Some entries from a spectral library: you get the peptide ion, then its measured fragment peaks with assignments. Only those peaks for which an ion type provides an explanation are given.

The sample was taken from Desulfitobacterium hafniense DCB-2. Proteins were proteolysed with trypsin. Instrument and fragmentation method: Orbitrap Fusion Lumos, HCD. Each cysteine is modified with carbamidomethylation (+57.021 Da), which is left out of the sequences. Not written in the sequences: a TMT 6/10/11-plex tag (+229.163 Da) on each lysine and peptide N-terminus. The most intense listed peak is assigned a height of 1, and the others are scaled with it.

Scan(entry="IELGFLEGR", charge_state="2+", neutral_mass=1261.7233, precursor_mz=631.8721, mzs=np.array([102.055, 120.081, 175.120, 230.171, 232.141, 315.261, 343.256, 472.299, 585.384, 642.406, 761.481, 789.475, 920.485, 1031.606]), intensities=np.array([0.089, 0.686, 0.160, 1.000, 0.224, 0.111, 0.160, 0.174, 0.070, 0.213, 0.136, 0.199, 0.081, 0.067]), annotation=["imm(E)", "imm(F)", "y1", "intact tag", "y2", "a1", "b1", "b2", "b3", "b4", "a5", "b5", "y8", "b7"])
Probability: 99%

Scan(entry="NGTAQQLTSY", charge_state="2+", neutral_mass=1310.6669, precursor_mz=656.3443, mzs=np.array([101.071, 136.076, 182.082, 230.171, 269.114, 316.219, 344.214, 401.236, 474.289, 484.274, 502.284, 545.327, 573.322, 673.386, 701.381, 801.444, 829.440, 942.524]), intensities=np.array([0.179, 0.189, 0.331, 0.596, 0.230, 0.113, 0.429, 0.102, 0.152, 0.199, 0.677, 0.127, 0.873, 0.225, 1.000, 0.198, 0.863, 0.125]), annotation=["imm(Q)", "imm(Y)", "y1", "intact tag", "y2", "a1", "b1", "b2", "a3", "b3-H2O", "b3", "a4", "b4", "a5", "b5", "a6", "b6", "b7"])
Probability: 99%

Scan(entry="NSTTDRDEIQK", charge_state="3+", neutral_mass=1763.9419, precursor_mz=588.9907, mzs=np.array([102.055, 230.171, 316.219, 344.214, 376.278, 431.248, 487.310, 504.337, 509.301, 510.253, 532.295, 574.776, 575.278, 583.320, 617.422, 746.464, 748.373, 861.491, 1002.474, 1131.515]), intensities=np.array([0.140, 1.000, 0.104, 0.217, 0.630, 0.098, 0.229, 0.614, 0.353, 0.177, 0.141, 0.146, 0.151, 0.248, 0.252, 0.146, 0.438, 0.142, 0.244, 0.195]), annotation=["imm(E)", "intact tag", "a1", "b1", "y1", "b2", "y2-NH3", "y2", "y6(2+)", "b7(2+)", "b3", "b8(2+)", "b8(2+) 13C", "precursor-NH3(3+)", "y3", "y4", "b5", "y5", "b7-NH3", "b8-NH3"])
Probability: 99%